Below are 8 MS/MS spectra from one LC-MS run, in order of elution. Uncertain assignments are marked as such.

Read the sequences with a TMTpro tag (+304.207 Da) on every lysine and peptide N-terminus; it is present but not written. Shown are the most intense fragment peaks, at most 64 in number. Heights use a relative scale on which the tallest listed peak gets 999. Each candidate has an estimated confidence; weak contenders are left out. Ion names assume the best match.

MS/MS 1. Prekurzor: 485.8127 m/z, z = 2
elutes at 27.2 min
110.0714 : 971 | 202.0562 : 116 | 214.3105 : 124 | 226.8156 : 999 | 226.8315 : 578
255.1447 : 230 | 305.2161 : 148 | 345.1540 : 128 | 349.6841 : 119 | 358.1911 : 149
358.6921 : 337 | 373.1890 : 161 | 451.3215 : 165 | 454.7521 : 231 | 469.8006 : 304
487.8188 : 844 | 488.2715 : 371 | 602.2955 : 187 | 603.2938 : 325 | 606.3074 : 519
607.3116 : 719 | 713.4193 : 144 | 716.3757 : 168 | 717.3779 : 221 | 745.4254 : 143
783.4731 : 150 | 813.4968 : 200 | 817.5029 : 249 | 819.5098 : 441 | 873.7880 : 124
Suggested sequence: unassigned

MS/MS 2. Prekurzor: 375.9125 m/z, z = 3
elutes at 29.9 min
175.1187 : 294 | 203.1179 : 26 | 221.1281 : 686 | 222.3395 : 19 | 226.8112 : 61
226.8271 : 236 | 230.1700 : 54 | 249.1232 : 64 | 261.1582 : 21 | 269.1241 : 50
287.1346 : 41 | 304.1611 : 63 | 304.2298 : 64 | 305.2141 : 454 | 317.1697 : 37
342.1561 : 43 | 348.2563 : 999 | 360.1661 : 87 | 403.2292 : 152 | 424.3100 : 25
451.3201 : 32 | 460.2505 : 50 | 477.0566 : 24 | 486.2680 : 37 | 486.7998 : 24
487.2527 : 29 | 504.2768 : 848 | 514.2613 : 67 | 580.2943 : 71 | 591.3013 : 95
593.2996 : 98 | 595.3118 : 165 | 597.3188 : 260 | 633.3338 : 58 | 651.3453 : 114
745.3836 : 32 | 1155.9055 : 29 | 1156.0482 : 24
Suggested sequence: no peptide assigned

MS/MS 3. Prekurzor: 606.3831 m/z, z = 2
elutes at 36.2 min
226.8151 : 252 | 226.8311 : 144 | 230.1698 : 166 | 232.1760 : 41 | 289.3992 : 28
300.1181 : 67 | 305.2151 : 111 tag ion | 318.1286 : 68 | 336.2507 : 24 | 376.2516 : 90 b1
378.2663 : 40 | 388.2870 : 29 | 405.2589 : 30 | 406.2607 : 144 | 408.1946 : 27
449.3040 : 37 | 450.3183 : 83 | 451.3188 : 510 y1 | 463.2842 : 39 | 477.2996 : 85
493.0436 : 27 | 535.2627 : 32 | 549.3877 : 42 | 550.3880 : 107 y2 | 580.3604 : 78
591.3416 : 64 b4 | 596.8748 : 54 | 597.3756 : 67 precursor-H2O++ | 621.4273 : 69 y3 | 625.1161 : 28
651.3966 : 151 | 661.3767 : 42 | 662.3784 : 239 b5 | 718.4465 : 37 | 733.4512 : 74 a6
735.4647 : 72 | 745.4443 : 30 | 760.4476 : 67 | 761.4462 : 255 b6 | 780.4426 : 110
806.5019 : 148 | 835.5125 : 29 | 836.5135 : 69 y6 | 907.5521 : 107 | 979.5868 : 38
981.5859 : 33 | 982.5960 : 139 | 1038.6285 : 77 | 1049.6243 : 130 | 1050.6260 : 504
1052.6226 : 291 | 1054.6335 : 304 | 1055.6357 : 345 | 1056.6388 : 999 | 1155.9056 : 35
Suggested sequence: AGASAVK
Confidence in the match: speculative

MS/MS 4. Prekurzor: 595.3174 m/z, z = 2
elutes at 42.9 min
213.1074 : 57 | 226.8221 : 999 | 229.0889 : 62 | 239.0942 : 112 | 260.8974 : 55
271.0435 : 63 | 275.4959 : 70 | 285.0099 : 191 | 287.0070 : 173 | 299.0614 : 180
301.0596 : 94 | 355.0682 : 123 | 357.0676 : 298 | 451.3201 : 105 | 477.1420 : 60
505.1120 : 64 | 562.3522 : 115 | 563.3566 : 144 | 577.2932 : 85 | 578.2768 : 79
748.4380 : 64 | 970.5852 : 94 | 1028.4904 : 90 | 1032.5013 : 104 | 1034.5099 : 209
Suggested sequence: none found

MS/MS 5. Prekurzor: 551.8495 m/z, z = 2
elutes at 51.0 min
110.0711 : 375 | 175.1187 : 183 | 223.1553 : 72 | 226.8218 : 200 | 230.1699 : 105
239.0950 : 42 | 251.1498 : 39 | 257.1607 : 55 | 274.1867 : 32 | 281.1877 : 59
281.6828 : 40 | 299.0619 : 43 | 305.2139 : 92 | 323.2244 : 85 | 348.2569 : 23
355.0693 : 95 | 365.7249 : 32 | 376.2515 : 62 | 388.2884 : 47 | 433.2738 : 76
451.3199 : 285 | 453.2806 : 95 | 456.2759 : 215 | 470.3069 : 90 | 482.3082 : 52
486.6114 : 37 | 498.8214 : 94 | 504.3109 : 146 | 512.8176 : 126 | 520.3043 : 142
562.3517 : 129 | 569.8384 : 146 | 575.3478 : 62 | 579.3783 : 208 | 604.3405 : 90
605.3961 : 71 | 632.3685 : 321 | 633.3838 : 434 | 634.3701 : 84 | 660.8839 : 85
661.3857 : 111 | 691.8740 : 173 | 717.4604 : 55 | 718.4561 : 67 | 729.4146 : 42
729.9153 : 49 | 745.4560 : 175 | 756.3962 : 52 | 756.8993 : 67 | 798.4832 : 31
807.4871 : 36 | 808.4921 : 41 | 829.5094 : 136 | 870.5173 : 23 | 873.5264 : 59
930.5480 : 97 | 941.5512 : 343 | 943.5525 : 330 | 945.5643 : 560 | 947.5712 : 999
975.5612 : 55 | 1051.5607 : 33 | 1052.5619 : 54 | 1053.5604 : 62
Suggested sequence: none found

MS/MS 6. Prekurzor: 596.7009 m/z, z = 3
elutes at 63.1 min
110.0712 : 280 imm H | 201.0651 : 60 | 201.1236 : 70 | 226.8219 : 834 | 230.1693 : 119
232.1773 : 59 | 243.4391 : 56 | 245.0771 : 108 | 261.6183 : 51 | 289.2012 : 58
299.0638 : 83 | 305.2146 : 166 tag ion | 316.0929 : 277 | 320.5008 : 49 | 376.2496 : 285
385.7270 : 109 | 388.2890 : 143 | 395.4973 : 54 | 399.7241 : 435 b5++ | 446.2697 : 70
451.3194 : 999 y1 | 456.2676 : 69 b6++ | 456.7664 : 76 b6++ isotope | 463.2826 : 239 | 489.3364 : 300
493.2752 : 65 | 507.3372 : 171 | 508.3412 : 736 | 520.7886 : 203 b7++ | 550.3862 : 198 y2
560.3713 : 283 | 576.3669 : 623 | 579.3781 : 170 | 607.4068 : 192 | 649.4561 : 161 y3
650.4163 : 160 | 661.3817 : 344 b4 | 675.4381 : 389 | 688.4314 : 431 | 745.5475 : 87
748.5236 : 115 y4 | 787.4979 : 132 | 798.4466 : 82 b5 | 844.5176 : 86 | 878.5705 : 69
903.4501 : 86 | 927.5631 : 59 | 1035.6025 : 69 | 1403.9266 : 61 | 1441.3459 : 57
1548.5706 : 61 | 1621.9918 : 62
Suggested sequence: IGGEHIEVVVK
Confidence in the match: good
Formula: C69[13C]14H140N16[15N]4O22 | Precursor mass error: +0.4 ppm | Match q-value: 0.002 | Stretches of unproven order: I1-E4

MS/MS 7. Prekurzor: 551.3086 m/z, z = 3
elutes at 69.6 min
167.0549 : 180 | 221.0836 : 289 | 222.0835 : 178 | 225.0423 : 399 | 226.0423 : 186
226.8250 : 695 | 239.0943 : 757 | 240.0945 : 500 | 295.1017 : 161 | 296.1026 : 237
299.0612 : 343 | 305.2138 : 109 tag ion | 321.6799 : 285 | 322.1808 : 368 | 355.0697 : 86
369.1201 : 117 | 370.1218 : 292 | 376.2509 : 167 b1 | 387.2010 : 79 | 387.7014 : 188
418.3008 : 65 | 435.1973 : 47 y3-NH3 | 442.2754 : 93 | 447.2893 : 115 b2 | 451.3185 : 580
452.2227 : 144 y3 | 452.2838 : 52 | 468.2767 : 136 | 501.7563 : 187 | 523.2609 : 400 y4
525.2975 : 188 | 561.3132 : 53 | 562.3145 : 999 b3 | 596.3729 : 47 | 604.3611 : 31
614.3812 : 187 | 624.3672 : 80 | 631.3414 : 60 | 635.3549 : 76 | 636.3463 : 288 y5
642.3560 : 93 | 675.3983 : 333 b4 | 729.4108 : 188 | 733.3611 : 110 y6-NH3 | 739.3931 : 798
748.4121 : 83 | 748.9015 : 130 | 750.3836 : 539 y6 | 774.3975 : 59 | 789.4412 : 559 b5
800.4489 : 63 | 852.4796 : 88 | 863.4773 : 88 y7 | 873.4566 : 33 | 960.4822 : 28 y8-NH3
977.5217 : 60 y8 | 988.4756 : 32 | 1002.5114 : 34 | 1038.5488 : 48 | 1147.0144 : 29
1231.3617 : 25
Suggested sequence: AADLNINLANYR
Confidence in the match: firm
Formula: C66[13C]7H119N19[15N]2O22 | Precursor mass error: +1.5 ppm | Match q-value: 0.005 | Stretches of unproven order: N10-R12

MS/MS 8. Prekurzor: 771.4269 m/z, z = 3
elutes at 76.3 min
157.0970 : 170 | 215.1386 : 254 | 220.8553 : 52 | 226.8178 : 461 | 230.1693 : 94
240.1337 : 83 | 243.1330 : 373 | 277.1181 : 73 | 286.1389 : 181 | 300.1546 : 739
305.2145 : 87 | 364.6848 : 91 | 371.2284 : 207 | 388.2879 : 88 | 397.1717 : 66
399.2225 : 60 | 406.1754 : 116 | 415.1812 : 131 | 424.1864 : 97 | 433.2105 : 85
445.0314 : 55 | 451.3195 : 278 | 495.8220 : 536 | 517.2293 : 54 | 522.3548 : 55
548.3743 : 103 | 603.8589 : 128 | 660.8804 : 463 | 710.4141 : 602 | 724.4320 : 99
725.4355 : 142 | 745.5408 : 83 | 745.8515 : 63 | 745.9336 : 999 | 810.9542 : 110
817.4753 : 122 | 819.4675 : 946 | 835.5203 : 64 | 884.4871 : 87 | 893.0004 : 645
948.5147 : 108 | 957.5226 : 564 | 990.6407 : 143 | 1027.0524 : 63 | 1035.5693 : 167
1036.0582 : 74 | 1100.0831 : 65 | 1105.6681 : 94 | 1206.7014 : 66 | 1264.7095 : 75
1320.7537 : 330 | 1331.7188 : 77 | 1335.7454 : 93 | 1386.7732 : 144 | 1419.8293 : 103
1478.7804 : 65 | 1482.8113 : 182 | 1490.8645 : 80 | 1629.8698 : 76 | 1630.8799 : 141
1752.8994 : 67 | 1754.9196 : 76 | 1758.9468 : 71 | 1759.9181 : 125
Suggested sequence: unidentified

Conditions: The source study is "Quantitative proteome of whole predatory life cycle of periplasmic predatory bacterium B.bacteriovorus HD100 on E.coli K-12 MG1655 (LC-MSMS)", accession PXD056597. The origin of the sample is Bdellovibrio bacteriovorus HD100. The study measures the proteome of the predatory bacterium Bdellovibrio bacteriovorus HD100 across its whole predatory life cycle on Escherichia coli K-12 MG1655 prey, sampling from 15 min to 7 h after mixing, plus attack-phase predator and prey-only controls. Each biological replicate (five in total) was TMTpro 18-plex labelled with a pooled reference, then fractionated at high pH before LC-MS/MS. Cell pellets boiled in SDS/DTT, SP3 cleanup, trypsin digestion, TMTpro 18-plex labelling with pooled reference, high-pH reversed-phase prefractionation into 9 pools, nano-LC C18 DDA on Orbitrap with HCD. Conditions of this sample: strain: HD100 and K-12 MG1655; material: cell pellet; genotype: wild type; medium: Ca/HEPES buffer. The peptides result from digestion with trypsin. The spectra were recorded on Orbitrap Fusion Lumos.